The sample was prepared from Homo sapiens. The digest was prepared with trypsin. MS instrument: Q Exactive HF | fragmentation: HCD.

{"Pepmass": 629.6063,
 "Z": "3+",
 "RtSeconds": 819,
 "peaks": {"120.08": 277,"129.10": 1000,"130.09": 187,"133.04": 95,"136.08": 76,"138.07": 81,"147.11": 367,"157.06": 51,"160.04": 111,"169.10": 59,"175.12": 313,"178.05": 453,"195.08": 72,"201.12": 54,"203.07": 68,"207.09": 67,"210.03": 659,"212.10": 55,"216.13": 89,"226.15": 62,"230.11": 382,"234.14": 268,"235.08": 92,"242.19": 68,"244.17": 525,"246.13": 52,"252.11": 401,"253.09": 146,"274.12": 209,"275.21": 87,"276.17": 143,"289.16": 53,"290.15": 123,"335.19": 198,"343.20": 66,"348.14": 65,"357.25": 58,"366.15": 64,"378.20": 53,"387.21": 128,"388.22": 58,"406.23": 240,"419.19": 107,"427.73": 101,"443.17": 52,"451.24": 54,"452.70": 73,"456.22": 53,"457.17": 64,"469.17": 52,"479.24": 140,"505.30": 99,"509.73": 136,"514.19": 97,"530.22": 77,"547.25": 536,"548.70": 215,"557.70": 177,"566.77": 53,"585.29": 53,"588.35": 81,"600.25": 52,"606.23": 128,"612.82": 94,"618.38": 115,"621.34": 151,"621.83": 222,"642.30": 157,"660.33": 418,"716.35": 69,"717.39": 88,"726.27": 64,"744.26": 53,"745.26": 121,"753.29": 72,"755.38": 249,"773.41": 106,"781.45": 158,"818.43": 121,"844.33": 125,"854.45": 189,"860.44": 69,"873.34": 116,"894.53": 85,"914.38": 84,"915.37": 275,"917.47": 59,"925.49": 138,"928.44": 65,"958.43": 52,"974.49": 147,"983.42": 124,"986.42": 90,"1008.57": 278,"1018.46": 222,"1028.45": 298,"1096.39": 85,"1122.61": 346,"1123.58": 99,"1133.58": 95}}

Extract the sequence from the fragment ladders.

The uncharged mass of the precursor at m/z 629.6063 (3+) is 1885.797 Da.

The y-ion series, read from the C-terminus, with a start of 19.018 (water plus a proton):
y1 175.12: +156.10 = R
y2 290.15: +115.03 = D
y3 419.19: +129.04 = E
y4 547.25: +128.06 = Q
y5 660.33: +113.08 = L/I
y6 773.41: +113.08 = L/I
y7 860.44: +87.03 = S
y8 917.47: +57.03 = G
y9 974.49: +57.02 = G
What is left from the last y ion to MH+: 912.31 = unidentified residues

Here is the b series, read from the N-terminus and starting from a proton (1.007):
b2 203.07: +202.06 = perhaps A + M, or D + S (order unknown)
b4 469.17: +266.10 = perhaps E + H (order unknown)
b5 606.23: +137.06 = H
b6 753.29: +147.06 = F

The complement of y 974.49 lies 160.03 from b 753.29: C(+57.02)

These singly charged ions give only part of the sequence: [202.06 Da][266.10 Da]HFC[+57.0215]GGSLLQEDR. Leu and Ile weigh the same, so both are written L.

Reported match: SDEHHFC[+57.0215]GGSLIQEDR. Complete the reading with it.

The gap of 202.06 is SD, calculated 202.059.
The gap of 266.10 is EH, calculated 266.102.
Peptide mass: 1885.801 Da (calculated).

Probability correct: 99%
Annotated peaks:
immonium F 120.08
immonium C(cam) 133.04
y1 175.12
b2 203.07
y2 290.15
y3 419.19
b7^2 457.17
b4 469.17
y9-NH3^2 479.24
b9^2 514.19
y4-NH3 530.22
y4 547.25
b10-H2O^2 548.70
b10^2 557.70
b5 606.23
y5 660.33
b6 753.29
y6 773.41
y7 860.44
y8 917.47
y9 974.49
b10-H2O 1096.39
Likely also present: HNNLYLVATSK/2 at m/z 630.34, with y1 147.11, y2 234.14, b2 252.11, y3 335.19, b3 366.15, y4 406.23, y5 505.30, y6 618.38, b5 642.30, b6 755.38, y7 781.45, b7 854.45, y8 894.53, b8 925.49, y9 1008.57, y10 1122.61